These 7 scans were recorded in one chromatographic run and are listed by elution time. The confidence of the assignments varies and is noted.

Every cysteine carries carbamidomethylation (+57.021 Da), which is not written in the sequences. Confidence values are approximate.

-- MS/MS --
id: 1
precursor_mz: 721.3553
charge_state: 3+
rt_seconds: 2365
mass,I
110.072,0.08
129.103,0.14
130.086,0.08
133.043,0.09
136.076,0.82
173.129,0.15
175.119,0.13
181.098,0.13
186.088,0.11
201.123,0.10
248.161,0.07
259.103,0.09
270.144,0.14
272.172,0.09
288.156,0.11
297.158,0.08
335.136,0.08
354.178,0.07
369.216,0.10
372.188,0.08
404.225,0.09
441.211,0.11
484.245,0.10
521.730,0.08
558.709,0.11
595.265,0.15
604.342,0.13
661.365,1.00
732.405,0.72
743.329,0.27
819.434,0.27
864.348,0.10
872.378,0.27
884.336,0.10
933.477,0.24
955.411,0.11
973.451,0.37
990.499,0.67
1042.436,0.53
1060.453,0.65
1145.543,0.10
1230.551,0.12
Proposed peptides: unknown

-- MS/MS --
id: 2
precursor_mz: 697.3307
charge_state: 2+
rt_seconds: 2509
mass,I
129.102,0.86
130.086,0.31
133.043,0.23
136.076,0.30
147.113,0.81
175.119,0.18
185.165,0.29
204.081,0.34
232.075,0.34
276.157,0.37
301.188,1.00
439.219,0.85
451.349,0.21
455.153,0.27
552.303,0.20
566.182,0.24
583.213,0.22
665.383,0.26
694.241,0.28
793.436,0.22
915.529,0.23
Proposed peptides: {"EGDNGQQLIYEK": 0.95}
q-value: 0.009
Residues whose order the peaks leave open: E1-Q6
Identified fragments: 129.10 -> y1-18 | 130.09 -> y1-17 | 136.08 -> imm(Y) | 147.11 -> y1 | 276.16 -> y2 | 439.22 -> y3 | 455.15 -> b5-18 | 552.30 -> y4 | 583.21 -> b6-18 | 665.38 -> y5 | 793.44 -> y6

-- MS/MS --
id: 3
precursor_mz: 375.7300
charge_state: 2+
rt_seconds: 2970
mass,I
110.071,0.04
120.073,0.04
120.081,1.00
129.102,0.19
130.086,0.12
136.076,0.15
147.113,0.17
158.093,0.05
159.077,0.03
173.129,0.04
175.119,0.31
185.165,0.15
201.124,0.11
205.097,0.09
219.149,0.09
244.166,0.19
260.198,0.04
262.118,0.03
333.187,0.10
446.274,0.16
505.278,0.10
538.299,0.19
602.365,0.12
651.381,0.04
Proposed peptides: unknown

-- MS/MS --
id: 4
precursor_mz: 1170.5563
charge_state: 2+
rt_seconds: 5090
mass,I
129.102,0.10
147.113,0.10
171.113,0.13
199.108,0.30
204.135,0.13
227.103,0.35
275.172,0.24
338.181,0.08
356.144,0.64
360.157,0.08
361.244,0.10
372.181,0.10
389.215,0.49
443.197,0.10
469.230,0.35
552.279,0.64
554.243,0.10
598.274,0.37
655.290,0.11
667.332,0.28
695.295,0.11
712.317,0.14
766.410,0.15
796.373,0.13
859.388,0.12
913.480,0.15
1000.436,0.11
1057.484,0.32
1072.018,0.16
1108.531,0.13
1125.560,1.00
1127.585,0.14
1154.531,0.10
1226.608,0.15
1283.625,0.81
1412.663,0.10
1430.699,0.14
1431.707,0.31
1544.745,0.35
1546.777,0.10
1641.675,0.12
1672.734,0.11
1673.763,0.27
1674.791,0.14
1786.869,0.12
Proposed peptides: no confident match

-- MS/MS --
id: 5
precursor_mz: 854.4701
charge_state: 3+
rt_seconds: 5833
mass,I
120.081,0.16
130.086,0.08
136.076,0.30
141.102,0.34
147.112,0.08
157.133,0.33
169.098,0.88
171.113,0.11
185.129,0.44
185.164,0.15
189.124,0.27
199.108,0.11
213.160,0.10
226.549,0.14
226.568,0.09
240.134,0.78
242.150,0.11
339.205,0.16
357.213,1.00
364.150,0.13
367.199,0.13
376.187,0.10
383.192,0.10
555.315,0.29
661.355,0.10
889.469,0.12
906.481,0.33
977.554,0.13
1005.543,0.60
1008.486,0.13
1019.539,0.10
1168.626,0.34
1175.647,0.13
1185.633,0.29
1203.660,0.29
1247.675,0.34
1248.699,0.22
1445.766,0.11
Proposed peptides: {"AILSEFVEIPAENRVPAAVPTPAAV": 0.90}
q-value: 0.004
Residues whose order the peaks leave open: A1-I2, L3-F6, V7-E8, I9-V19, P20-T21, P22-A23, A24-V25
Identified fragments: 120.08 -> imm(F) | 157.13 -> a2 | 171.11 -> y2-18 | 185.13 -> b2 | 189.12 -> y2 | 240.13 -> int PAA | 242.15 -> y3-18 | 339.21 -> y4-18 | 357.21 -> y4 | 364.15 -> int SEF | 367.20 -> int PTPA | 376.19 -> int EFV | 555.32 -> y6 | 661.36 -> b6 | 889.47 -> b8 | 1445.77 -> y15-17

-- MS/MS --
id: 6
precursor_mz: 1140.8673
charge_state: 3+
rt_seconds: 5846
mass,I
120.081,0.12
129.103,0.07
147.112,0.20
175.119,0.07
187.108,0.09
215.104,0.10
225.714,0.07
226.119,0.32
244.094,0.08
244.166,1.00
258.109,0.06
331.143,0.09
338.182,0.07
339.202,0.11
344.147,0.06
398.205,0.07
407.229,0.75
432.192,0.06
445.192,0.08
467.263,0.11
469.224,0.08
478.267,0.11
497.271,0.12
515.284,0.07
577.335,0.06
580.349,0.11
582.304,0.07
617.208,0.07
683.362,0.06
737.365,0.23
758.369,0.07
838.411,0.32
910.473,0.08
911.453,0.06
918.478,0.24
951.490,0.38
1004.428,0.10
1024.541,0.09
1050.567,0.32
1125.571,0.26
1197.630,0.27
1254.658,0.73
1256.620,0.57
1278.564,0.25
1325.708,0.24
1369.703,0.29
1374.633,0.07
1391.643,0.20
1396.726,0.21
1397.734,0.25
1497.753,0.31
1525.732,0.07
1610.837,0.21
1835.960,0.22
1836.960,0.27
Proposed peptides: unassigned
Some peaks fit a peptide that may have been co-isolated: DVETPQLQIMTNNLTLMYR, charge 2, m/z 1140.57; its peaks: 175.12 -> y1 | 215.10 -> b2 | 338.18 -> y2 | 344.15 -> b3 | 445.19 -> b4 | 469.22 -> y3 | 582.30 -> y4 | 911.45 -> b8 | 1125.57 -> y9 | 1256.62 -> b11 | 1369.70 -> y11 | 1497.75 -> y12 | 1610.84 -> y13 | 1835.96 -> y15

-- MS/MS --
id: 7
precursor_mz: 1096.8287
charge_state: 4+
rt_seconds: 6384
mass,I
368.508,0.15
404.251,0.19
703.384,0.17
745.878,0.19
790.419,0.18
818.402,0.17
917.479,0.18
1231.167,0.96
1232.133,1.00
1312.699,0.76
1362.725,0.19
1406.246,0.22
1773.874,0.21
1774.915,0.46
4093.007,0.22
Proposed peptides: no peptide assigned

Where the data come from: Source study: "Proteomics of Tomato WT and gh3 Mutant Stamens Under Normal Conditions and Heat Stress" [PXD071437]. Taxon: Solanum lycopersicum. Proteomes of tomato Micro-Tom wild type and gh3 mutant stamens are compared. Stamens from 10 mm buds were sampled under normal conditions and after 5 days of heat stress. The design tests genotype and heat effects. Stamens ground, lysed in SDT buffer, FASP tryptic digestion, nano-UPLC coupled to Q Exactive Plus orbitrap mass spectrometer. The sample: strain: Micro-Tom; material: stamens from 10 mm floral buds. Digestion was done with trypsin.